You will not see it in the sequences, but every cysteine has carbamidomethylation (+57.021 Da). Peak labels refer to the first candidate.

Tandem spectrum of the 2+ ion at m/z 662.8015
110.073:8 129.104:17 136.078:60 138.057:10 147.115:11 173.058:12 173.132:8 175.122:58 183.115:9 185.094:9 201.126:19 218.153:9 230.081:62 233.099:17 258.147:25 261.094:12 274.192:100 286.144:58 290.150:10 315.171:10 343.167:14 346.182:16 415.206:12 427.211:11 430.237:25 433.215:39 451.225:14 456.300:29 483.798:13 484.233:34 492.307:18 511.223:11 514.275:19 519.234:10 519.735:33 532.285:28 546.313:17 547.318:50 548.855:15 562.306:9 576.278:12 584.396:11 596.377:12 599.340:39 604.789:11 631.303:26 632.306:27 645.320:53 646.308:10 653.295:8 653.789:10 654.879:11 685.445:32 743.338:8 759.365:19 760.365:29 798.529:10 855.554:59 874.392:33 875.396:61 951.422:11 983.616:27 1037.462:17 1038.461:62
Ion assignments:
* 147.115 = y1 +K
* 218.153 = y2 +A
* 430.237 = y4 +PN(deam)
* 951.422 = y9
* 261.094 = b2 +EM
* 129.104 = y1-H2O
* 201.126 = y2-NH3
* 315.171 = y3-H2O
* 576.278 = y5-NH3
* 233.099 = a2
* 346.182 = a3
* 653.789 = prec-H2O^2+
* 136.078 = immonium Y
ID: EMLDDAGYPN(deam)AK
Certainty: 0.45
Precursor neutral mass: 1323.588 Da

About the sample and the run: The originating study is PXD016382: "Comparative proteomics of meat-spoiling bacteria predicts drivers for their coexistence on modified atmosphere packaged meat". Sample details: material: bacterial cells; medium: meat simulation medium; time: exponential growth phase. The peptides come from proteins digested with trypsin. Instrument: Q Exactive HF-X; fragmentation: HCD.